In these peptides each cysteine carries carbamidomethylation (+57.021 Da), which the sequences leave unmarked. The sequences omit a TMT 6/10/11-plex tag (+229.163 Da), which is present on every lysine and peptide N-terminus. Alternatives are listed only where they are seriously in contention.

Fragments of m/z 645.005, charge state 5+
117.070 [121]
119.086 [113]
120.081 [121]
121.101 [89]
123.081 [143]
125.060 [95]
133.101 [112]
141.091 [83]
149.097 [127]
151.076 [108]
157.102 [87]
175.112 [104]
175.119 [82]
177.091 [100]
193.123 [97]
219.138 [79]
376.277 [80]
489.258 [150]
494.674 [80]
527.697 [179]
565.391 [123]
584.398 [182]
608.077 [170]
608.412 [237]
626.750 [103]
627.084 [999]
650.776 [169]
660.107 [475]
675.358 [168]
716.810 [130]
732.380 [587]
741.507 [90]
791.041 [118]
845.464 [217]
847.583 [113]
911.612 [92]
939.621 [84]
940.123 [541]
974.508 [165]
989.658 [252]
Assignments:
y1 +R 175.12
y3 +WQ 489.26
y5 +SV 675.36
y6 +G 732.38
y7 +L 845.46
y8 +E 974.51
b7++ 741.51
b7+++ 494.67
b8++ +V 791.04
b8+++ 527.70
b9++ +I 847.58
b9+++ 565.39
b10+++ +G 584.40
b11++ +A 911.61
b11+++ 608.08
b12++ +G 940.12
b12+++ 627.08
b13++ +V 989.66
b13+++ 660.11
b15+++ +IG 716.81
b11+++ isotope 608.41
Rank 1: KVPEKLVVIGAGVIGVELGSVWQR, 99%
Monoisotopic mass: 3219.9680 Da
Backbone bonds with an ion: 14 of 23
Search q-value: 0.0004
Neutral mass: 3219.989 Da
Residues the ladder does not order: K1-V7, I14-G15, S20-V21, W22-Q23

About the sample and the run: Species: Mus musculus. Digestion was done with trypsin. For these measurements the instrument was Orbitrap Exploris 240 and fragmentation was done by HCD.